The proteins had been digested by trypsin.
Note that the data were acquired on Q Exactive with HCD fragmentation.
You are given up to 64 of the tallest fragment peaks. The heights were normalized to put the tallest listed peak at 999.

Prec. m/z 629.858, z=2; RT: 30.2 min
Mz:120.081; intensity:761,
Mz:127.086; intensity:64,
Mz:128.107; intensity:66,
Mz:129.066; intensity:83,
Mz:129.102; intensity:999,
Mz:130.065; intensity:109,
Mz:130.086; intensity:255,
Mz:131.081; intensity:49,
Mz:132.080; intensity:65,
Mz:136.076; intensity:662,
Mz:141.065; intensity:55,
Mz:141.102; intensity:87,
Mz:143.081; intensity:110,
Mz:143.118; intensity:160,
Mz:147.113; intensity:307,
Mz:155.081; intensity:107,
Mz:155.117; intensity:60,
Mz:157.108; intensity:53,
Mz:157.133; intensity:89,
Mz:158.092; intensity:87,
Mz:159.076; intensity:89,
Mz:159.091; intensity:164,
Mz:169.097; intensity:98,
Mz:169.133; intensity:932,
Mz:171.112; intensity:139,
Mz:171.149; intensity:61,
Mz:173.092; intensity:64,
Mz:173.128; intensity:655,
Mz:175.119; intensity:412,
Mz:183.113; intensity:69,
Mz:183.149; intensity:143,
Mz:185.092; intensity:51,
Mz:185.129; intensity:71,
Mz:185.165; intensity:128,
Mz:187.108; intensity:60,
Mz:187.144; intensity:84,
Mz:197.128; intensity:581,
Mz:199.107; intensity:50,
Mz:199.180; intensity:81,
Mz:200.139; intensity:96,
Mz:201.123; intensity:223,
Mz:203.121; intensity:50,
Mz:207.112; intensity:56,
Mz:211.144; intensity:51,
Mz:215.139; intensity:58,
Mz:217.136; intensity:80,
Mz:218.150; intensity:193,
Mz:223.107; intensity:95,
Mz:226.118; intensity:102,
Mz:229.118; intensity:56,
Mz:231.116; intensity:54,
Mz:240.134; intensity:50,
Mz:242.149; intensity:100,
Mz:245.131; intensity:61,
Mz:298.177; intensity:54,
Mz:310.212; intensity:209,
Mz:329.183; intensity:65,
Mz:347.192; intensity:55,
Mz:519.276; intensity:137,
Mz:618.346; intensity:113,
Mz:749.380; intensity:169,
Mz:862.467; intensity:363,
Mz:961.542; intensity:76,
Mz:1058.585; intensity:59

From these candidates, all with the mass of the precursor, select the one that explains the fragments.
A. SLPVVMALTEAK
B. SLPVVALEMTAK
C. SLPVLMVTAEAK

C fits best. Matched fragment ions of the b and y series: 8 for A, 7 for B and 11 for C.

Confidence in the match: very high, 99%
Annotated peaks: 147.113 is y1; 218.150 is y2; 347.192 is y3; 519.276 is y5; 618.346 is y6; 749.380 is y7; 862.467 is y8; 961.542 is y9; 1058.585 is y10; 201.123 is b2; 298.177 is b3; 129.102 is y1-H2O; 130.086 is y1-NH3; 200.139 is y2-H2O; 329.183 is y3-H2O; 183.113 is b2-H2O; 173.128 is a2; 310.212 is internal LPV